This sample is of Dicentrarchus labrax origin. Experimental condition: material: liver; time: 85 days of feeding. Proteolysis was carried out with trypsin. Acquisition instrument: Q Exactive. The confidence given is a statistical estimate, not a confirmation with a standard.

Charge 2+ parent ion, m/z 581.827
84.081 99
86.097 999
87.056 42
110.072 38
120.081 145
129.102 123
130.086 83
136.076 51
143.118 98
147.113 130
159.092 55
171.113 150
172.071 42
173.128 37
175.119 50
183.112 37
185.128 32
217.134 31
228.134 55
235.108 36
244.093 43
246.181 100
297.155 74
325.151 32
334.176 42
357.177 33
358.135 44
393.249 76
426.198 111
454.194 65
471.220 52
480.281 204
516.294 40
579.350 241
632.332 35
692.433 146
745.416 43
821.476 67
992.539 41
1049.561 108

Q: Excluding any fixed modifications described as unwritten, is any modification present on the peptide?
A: No reportable modification.

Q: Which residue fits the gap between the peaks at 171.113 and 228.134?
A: A difference of 57.021 is observed; it matches glycine (G), residue mass 57.021.

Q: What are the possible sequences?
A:
1. LGGNEIVSFVK (confidence 99%)

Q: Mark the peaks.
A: 147.113 y1; 246.181 y2; 393.249 y3; 480.281 y4; 579.350 y5; 692.433 y6; 821.476 y7; 992.539 y9; 1049.561 y10; 171.113 b2; 228.134 b3; 471.220 b5; 129.102 y1-H2O; 130.086 y1-NH3; 325.151 b4-NH3; 454.194 b5-NH3; 143.118 a2; 172.071 int. GN; 235.108 int. SF; 244.093 int. NE; 334.176 int. VSF; 357.177 int. NEI; 358.135 int. GGNE; 84.081 imm(K-NH3); 86.097 imm(L/I); 87.056 imm(N); 120.081 imm(F)

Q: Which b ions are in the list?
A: b2, b3 and b5.

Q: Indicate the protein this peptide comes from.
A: Dolichol-phosphate mannosyltransferase subunit 1 (A0A8P4GKU2), residues 229 to 239.

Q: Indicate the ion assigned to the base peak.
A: At m/z 86.097: imm(L/I), corresponding to the immonium ion of leucine or isoleucine.